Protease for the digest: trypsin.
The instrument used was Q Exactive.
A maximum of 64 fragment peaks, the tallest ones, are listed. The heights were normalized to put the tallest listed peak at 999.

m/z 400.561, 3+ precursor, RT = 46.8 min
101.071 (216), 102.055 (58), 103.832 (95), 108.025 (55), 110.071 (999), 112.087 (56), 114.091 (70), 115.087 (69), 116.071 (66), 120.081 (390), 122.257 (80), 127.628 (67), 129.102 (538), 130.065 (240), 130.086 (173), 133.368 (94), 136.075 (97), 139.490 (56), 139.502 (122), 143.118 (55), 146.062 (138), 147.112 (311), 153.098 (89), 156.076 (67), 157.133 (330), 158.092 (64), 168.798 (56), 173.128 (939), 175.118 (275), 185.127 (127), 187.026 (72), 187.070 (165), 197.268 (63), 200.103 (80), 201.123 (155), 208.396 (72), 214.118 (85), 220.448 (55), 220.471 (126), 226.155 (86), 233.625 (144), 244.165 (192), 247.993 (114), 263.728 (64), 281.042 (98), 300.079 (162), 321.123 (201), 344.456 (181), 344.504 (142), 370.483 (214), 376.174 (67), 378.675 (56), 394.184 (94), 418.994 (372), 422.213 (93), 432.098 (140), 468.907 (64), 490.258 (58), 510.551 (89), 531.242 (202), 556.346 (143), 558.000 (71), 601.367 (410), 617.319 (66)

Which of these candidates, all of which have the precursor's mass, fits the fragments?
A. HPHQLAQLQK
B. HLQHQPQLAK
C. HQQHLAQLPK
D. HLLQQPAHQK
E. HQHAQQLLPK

Pick C, HQQHLAQLPK.

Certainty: firm
Assigned peaks: Imm-Q = 101.071 | Imm-H = 110.071 | y1-H2O = 129.102 | y1-NH3 = 130.086 | y1 = 147.112 | y2-H2O = 226.155 | y2 = 244.165 | b3-H2O = 376.174 | b3 = 394.184 | b7^2 = 422.213 | b4 = 531.242 | y5 = 556.346